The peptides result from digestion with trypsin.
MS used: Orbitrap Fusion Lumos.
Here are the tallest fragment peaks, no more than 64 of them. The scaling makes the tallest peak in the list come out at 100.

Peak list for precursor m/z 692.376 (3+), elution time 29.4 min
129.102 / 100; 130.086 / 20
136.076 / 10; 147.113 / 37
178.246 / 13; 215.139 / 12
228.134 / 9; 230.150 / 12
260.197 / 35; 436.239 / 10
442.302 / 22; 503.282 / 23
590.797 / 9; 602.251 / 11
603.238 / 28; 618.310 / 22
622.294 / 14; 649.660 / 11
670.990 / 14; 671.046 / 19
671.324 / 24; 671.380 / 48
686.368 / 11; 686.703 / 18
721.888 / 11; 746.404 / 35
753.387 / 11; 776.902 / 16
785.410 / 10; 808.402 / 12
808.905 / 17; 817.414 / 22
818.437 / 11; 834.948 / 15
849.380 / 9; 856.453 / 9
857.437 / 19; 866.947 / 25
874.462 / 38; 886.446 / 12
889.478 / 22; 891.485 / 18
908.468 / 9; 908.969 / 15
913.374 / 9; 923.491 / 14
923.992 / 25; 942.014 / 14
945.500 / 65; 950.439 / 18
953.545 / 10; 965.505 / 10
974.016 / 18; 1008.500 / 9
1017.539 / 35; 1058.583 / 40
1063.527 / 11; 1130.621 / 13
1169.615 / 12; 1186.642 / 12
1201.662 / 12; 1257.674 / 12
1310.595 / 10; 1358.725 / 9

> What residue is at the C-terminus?
Lysine, K.

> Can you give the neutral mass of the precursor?
Result 2074.106 Da; calc: (m/z − 1.00728) × 3.

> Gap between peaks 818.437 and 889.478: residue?
The match is alanine (A): gap 71.041, residue mass 71.037.

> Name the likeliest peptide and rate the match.
KTLVQM[+15.9949]TAQLAQKDNELK
Est. probability: 99%

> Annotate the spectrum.
147.113 y1 | 260.197 y2 | 503.282 y4 | 618.310 y5 | 746.404 y6 | 874.462 y7 | 945.500 y8 | 1058.583 y9 | 1186.642 y10 | 1257.674 y11 | 1358.725 y12 | 753.387 y13++ | 817.414 y14++ | 866.947 y15++ | 923.491 y16++ | 974.016 y17++ | 230.150 b2 | 442.302 b4 | 818.437 b7 | 889.478 b8 | 1017.539 b9 | 1130.621 b10 | 1201.662 b11 | 908.468 b16++ | 129.102 y1-H2O | 130.086 y1-NH3 | 856.453 y7-H2O | 857.437 y7-NH3 | 1169.615 y10-NH3 | 785.410 y14-CH4SO++ | 808.402 y14-H2O++ | 808.905 y14-NH3++ | 834.948 y15-CH4SO++ | 891.485 y16-CH4SO++ | 942.014 y17-CH4SO++ | 965.505 y17-NH3++ | 436.239 b8-H2O++ | 953.545 b9-CH4SO | 671.046 prec-CH4SO+++ | 686.368 prec-H2O+++ | 686.703 prec-NH3+++ | 215.139 internal TL | 228.134 internal VQ | 908.969 b16++ isotope | 923.992 y16++ isotope

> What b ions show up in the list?
b2, b4, b7, b8, b9, b10, b11 and b16.

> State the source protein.
Phosphonate ABC transporter phosphate-binding periplasmic component (CTI18_05415, A0A1P8JM30), residues 121 to 138 (other genes whose proteins hold it: 4).

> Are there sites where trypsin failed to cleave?
2, after K1 and K13.

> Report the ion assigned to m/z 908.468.
Ion: b16++. m/z: 908.468. Corresponds to the first 16 residues (KTLVQMTAQLAQKDNE), charge 2+.